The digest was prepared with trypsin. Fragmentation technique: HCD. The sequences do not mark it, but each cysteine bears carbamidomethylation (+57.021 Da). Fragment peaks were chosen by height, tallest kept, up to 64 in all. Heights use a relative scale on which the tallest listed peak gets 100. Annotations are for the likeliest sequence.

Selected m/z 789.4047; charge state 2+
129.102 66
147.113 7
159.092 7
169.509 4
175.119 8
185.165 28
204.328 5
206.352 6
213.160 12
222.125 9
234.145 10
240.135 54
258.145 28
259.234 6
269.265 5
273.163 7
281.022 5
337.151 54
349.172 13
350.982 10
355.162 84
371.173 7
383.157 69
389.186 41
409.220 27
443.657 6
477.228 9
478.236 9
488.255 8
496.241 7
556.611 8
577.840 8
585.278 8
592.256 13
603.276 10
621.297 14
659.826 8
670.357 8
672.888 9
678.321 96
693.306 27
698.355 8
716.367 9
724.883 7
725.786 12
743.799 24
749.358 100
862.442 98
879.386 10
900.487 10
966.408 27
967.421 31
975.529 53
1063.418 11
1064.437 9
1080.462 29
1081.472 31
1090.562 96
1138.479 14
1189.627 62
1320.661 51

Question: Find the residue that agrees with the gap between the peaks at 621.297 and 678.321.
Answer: The step is 57.024; glycine (G) has residue mass 57.021 and matches it.

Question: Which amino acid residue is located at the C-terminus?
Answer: Arginine, i.e. R.

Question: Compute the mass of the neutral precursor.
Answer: The value is 1576.795 Da, the product of (m/z − 1.00728) and 2.

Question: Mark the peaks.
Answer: [(175.119, "y(1) +R"), (409.220, "y(3) +AY"), (621.297, "y(5) +PD"), (678.321, "y(6) +G"), (749.358, "y(7) +A"), (862.442, "y(8) +L"), (975.529, "y(9) +I"), (1090.562, "y(10) +D"), (1189.627, "y(11) +V"), (1320.661, "y(12) +M"), (724.883, "y(13) 2+ +K"), (258.145, "b(2) +EK"), (389.186, "b(3) +M"), (488.255, "b(4) +V"), (603.276, "b(5) +D"), (716.367, "b(6) +I"), (900.487, "b(8) +LA"), (240.135, "b(2)-H2O"), (371.173, "b(3)-H2O"), (698.355, "b(6)-H2O")]

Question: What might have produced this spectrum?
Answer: EKMVDILAGPDAYR 0.99

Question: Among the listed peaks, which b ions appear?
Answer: b2, b3, b4, b5, b6 and b8.